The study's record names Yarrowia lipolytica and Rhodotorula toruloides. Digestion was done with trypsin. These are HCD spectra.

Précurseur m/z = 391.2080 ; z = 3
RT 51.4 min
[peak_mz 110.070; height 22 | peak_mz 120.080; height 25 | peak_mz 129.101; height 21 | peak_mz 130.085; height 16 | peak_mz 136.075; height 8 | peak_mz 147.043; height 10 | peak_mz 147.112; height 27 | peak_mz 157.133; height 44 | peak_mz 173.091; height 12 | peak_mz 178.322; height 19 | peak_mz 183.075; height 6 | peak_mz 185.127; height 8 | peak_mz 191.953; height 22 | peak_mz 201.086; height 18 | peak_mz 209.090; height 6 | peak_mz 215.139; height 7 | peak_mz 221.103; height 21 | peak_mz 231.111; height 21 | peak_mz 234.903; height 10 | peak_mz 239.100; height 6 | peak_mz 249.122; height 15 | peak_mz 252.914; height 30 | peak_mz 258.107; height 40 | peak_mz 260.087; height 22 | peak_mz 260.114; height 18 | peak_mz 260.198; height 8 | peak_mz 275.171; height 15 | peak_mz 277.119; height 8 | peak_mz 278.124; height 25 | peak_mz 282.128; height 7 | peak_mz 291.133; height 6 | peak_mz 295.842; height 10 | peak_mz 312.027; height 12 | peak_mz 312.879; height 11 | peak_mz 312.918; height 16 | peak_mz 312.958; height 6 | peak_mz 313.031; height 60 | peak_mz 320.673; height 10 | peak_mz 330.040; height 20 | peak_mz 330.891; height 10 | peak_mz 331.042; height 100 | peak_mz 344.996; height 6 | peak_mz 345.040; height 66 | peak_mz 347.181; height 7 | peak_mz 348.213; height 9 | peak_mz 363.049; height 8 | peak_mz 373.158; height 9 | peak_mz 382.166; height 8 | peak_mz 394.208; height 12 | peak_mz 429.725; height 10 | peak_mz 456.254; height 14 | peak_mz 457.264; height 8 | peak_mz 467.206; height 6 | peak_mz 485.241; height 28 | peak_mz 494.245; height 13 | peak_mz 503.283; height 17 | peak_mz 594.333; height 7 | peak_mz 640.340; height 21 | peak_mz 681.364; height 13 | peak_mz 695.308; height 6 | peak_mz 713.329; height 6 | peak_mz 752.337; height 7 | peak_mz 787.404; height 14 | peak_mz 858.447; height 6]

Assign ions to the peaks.
mz,ion
147.112,y1
275.171,y3
503.283,y5
640.340,y6
320.673,y6²⁺
787.404,y7
394.208,y7²⁺
858.447,y8
429.725,y8²⁺
494.245,y9²⁺
185.127,b2
129.101,y1-H2O
130.085,y1-NH3
485.241,y9-H2O²⁺
157.133,a2
110.070,imm. H
120.080,imm. F

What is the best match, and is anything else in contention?
ALEAFHLDGAK
Chance of being right: 99%
Lower-ranked matches: -

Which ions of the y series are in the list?
y1, y3, y5, y6, y7, y8 and y9.

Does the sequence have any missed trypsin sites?
No.

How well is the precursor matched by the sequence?
Theoretical m/z 391.2084; mass error -1.0 ppm.

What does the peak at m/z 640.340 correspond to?
m/z 640.340 is assigned as y6, that is, the last 6 residues (HLDGAK), charge 1+.